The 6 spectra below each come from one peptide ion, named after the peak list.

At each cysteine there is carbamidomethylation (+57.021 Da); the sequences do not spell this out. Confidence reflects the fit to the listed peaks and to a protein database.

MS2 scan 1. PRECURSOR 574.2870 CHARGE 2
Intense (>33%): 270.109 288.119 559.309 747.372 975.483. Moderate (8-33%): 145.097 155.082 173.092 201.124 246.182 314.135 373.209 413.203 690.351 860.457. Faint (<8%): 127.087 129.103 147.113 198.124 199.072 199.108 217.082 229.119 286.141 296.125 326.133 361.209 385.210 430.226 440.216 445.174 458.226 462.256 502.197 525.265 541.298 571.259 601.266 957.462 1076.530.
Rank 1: ATDIGMPTDVK, firm, 99%
Fragment ions: 129.103 = y1-H2O | 145.097 = a2 | 147.113 = y1 | 155.082 = b2-H2O | 173.092 = b2 | 199.072 = internal-TD-H2O | 199.108 = internal-PT | 201.124 = internal-DI-CO | 217.082 = internal-TD | 229.119 = internal-DI | 246.182 = y2 | 270.109 = b3-H2O | 286.141 = internal-DIG | 288.119 = b3 | 296.125 = internal-PTD-H2O | 314.135 = internal-PTD | 361.209 = y3 | 413.203 = internal-PTDV | 440.216 = b5-H2O | 445.174 = internal-MPTD | 458.226 = b5 | 462.256 = y4 | 541.298 = y5-H2O | 559.309 = y5 | 571.259 = b6-H2O | 690.351 = y6 | 747.372 = y7 | 860.457 = y8 | 975.483 = y9 | 1076.530 = y10

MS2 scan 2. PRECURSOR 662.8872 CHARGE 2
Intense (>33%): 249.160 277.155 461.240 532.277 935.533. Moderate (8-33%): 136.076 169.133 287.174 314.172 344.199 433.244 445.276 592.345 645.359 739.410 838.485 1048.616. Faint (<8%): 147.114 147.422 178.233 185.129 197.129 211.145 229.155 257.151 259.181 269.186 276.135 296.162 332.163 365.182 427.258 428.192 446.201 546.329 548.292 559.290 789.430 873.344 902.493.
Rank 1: LYLPVFFGLQK, firm, 99%
Fragment ions: 136.076 = imm Y | 147.114 = y1 | 169.133 = internal-PV-CO | 197.129 = internal-PV | 211.145 = internal-LP | 249.160 = a2 | 277.155 = b2 | 344.199 = internal-PVF | 445.276 = y4 | 592.345 = y5 | 739.410 = y6 | 838.485 = y7 | 935.533 = y8 | 1048.616 = y9

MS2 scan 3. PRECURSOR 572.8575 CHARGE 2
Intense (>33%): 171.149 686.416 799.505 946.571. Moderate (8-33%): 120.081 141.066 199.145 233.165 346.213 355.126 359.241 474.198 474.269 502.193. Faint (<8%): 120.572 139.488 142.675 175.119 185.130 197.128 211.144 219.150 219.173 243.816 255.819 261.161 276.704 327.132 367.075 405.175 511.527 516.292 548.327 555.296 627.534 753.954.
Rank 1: VVFLLVDALR, firm, 99%
Fragment ions: 120.081 = imm F | 171.149 = a2 | 175.119 = y1 | 185.130 = internal-AL | 199.145 = b2 | 233.165 = internal-FL-CO | 261.161 = internal-FL | 346.213 = b3 | 359.241 = y3 | 474.269 = y4 | 686.416 = y6 | 799.505 = y7 | 946.571 = y8

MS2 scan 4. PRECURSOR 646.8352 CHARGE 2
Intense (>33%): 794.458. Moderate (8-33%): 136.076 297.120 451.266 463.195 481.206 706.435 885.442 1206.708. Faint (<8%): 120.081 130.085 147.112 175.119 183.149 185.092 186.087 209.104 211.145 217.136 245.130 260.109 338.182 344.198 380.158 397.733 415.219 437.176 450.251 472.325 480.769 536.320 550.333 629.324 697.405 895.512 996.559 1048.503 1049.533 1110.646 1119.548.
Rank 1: (pyro)-QGQTTPFVLYR, firm, 99%
Fragment ions: 120.081 = imm F | 136.076 = imm Y | 175.119 = y1 | 186.087 = internal-GQ | 217.136 = internal-PF-CO | 245.130 = internal-PF | 297.120 = b3 | 338.182 = y2 | 344.198 = internal-PFV | 380.158 = b4-H2O | 397.733 = y6++ | 451.266 = y3 | 481.206 = b5-H2O | 550.333 = y4 | 697.405 = y5 | 794.458 = y6 | 895.512 = y7 | 996.559 = y8

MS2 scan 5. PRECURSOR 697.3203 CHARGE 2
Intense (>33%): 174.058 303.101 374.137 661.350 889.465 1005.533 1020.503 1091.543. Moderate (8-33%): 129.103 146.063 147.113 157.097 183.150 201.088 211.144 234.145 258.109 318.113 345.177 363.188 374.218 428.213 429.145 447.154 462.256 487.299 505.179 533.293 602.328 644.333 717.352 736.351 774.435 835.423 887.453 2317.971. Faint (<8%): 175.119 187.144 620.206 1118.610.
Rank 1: (ac)-MEAMDIQAVESK, firm, 99%
Fragment ions: 129.103 = y1-H2O | 146.063 = a1 | 147.113 = y1 | 174.058 = b1 | 201.088 = internal-EA | 234.145 = y2 | 303.101 = b2 | 318.113 = internal-AMD | 345.177 = y3-H2O | 363.188 = y3 | 374.137 = b3 | 428.213 = internal-DIQA | 447.154 = internal-EAMD | 462.256 = y4 | 505.179 = b4 | 533.293 = y5 | 620.206 = b5 | 661.350 = y6 | 774.435 = y7 | 889.465 = y8 | 1020.503 = y9 | 1091.543 = y10

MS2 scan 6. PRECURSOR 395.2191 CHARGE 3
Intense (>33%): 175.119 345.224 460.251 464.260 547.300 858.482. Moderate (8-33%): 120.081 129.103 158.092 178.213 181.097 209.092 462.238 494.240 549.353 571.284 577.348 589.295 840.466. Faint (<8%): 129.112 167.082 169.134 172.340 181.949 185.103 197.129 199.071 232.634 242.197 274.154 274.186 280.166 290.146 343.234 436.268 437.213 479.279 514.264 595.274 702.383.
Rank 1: EPVRIEDAVR, firm, 99%
Fragment ions: 158.092 = y1-NH3 | 169.134 = internal-PV-CO | 175.119 = y1 | 197.129 = internal-PV | 209.092 = b2-H2O | 232.634 = b4-H2O++ | 274.186 = y2 | 345.224 = y3 | 460.251 = y4 | 464.260 = b4-H2O | 479.279 = y8++ | 514.264 = internal-RIED | 571.284 = y5-H2O | 577.348 = b5-H2O | 589.295 = y5 | 702.383 = y6 | 840.466 = y7-H2O | 858.482 = y7

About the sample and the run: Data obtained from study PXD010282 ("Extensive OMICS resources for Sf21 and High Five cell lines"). The study covers Spodoptera frugiperda and Trichoplusia ni. The proteins underwent trypsin digestion. Fragments with a clear isotope pattern were recalculated as singly charged ions.